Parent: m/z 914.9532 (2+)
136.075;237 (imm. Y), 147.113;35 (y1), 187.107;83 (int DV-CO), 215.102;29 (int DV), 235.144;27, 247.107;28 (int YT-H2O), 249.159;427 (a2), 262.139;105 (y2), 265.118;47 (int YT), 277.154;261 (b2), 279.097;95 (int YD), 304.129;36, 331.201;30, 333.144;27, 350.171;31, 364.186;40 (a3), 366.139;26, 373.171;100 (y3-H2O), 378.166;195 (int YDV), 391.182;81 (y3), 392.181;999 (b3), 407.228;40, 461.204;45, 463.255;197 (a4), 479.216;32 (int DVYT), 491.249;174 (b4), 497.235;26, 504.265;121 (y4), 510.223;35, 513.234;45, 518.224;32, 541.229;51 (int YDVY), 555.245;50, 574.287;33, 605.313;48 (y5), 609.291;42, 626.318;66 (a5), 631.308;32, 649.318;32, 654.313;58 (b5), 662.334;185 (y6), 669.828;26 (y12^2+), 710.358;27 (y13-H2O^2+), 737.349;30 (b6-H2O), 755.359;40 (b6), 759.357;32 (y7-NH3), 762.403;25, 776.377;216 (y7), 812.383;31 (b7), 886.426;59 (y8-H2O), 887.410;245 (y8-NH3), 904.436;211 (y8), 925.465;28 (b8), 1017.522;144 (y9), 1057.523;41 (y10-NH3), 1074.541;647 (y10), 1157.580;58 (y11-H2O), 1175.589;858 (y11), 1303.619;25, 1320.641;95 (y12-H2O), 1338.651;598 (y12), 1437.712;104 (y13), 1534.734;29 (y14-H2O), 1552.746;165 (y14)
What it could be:
1. LYDVYTGIQNGTLEDK	0.99
Mods: none | Mass error: +1.5 ppm | Source protein: Probable branched-chain-amino-acid aminotransferase (ilvE, P63512) | Protein positions: 333-348 | Residues whose order the peaks leave open: L1-Y2

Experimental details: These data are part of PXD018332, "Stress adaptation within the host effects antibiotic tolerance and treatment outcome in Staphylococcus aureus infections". Sample: Staphylococcus aureus. Proteolysis: trypsin. These spectra were measured on Q Exactive.